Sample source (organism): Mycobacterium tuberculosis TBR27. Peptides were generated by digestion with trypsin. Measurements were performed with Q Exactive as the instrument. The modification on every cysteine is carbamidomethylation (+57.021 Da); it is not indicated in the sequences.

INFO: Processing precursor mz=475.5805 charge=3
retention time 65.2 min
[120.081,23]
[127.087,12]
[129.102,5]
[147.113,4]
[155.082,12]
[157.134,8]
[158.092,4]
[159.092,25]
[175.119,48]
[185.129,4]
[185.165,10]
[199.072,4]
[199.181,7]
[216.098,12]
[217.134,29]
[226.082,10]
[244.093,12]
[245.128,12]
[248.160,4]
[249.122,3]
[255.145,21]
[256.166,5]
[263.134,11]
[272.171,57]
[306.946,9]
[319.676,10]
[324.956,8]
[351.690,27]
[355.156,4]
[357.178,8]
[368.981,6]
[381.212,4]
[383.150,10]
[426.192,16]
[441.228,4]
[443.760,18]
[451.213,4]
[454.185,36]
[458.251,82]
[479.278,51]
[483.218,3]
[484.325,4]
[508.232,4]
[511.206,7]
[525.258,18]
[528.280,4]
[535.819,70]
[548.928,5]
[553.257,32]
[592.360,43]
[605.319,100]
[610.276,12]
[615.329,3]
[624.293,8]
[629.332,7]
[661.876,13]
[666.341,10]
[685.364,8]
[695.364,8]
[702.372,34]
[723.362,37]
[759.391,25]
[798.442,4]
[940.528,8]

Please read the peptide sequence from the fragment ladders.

Charge 3+ and m/z 475.5805 put the neutral mass of the precursor at 1423.720 Da.

y series from the C-terminal end, starting value H2O + H+ (19.018):
y1 175.119: +156.101 = R
y2 272.171: +97.052 = P
y3 458.251: +186.080 = W
y4 605.319: +147.068 = F
y5 702.372: +97.053 = P
y6 759.391: +57.019 = G
MH+ exceeds the last y ion by 665.34, corresponding to residues not identified by this step

Take a proton (1.007) as the start and read the b series from the N-terminus:
b? 383.150: +382.143 = residues not identified by this step
b? 454.185: +71.035 = A
b? 553.257: +99.072 = V
b? 666.341: +113.084 = L/I
b? 723.362: +57.021 = G

Putting the steps together: [382.143]AVLGPFWPR. This is not a full sequence. I and L are not distinguished.

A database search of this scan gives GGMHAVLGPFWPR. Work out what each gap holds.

382.143 Da is GGMH, whose residues add up to 382.142.
Its calculated mass is 1423.718 Da, and the precursor gives 1423.720.

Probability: 99%
Fragment assignments: 120.081 (imm(F)), 127.087 (int. GP-CO), 155.082 (int. GP), 158.092 (y1-NH3), 159.092 (imm(W)), 175.119 (y1), 217.134 (int. PF-CO), 245.128 (int. PF), 255.145 (y2-NH3), 272.171 (y2), 351.690 (y5++), 355.156 (a4), 383.150 (b4), 426.192 (a5), 441.228 (y3-NH3), 454.185 (b5), 458.251 (y3), 525.258 (a6), 553.257 (b6), 605.319 (y4), 666.341 (b7), 695.364 (a8), 702.372 (y5), 723.362 (b8), 759.391 (y6)